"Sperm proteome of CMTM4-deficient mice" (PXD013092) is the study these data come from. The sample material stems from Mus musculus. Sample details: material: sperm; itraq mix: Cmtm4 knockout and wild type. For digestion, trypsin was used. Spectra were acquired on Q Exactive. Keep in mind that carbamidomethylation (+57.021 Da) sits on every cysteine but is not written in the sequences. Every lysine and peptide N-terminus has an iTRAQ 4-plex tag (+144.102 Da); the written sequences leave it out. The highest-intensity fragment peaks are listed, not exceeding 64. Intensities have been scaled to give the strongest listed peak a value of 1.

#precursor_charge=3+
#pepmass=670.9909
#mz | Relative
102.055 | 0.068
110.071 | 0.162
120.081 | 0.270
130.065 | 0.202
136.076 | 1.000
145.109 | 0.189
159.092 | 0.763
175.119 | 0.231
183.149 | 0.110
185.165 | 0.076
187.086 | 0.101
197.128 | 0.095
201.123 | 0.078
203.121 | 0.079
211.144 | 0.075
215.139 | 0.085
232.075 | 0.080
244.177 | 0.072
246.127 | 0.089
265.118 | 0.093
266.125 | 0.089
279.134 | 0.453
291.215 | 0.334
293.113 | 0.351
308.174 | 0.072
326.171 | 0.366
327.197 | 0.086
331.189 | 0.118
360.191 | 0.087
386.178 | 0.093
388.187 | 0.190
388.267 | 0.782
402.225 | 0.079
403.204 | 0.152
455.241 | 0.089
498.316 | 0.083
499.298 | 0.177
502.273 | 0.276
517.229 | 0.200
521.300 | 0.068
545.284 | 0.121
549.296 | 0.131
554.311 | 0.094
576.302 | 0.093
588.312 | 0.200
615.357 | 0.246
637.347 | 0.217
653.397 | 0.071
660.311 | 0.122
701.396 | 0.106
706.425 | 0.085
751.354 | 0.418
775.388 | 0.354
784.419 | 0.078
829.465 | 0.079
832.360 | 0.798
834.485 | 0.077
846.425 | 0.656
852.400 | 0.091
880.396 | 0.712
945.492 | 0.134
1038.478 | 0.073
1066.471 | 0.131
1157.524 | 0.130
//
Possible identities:
1) WAFSDEWVACLVNNR, 0.99
Modifications: only the fixed ones; Molecular formula: C88[13C]3H131N24[15N]O25S; Calculated mass: 2009.9540 Da; Precursor error: -1.5 ppm; Cleavages seen: 12 of 14; Species: Mus musculus; Neutral mass: 2009.951 Da; Residues the ladder does not order: S4-D5
Peak assignments: imm(E) 102.055, imm(F) 120.081, intact tag 145.109, imm(W) 159.092, y1 175.119, b1 331.189, y3-NH3 386.178, b2 402.225, y3 403.204, y4 502.273, a3 521.300, b3 549.296, y5 615.357, b5 751.354, y6 775.388, y7 846.425, a6 852.400, b6 880.396, y8 945.492, a7 1038.478, b7 1066.471